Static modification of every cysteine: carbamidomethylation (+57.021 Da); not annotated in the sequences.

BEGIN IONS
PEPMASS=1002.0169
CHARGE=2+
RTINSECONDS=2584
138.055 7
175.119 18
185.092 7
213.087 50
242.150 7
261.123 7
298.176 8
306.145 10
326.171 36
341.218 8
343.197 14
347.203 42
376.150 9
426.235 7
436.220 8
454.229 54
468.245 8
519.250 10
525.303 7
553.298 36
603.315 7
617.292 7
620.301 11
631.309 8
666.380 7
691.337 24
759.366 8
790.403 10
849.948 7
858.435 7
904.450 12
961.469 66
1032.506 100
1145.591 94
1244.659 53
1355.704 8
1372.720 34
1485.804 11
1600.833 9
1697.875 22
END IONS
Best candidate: AAYPDLQVIAGNVATGDATR
Conf.: high
Could also be: none
Calculated monoisotopic mass: 2002.0120 Da; Share of listed intensity explained: 90%; Bonds covered: 15 of 19; Protein match: Inosine-5'-monophosphate dehydrogenase (guaB, C7GAD8); Species: Roseburia intestinalis; Observed mass: 2002.019 Da
Assigned peaks:
175.12,y_1
185.09,int. PD-CO
213.09,int. PD
242.15,int. LQ
261.12,int. YP
306.15,b_3
326.17,int. PDL
341.22,int. LQV
347.20,y_3
376.15,int. YPD
454.23,int. PDLQ
519.25,y_5
553.30,int. PDLQV
603.32,a_6
620.30,y_6
631.31,b_6
666.38,int. PDLQVI
691.34,y_7
759.37,b_7
790.40,y_8
858.44,b_8
904.45,y_9
961.47,y_10
1032.51,y_11
1145.59,y_12
1244.66,y_13
1372.72,y_14
1485.80,y_15
1600.83,y_16
1697.88,y_17

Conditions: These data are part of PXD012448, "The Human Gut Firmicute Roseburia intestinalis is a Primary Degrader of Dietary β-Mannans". The sample material stems from Roseburia intestinalis L1-82. The sample: strain: L1-82; genome: PRJNA30005; medium: YCFA with 0.5% acetylated galactoglucomannan; time: mid-exponential phase. Digestion of the proteins employed trypsin. The instrument was Q Exactive, and the fragmentation method was HCD.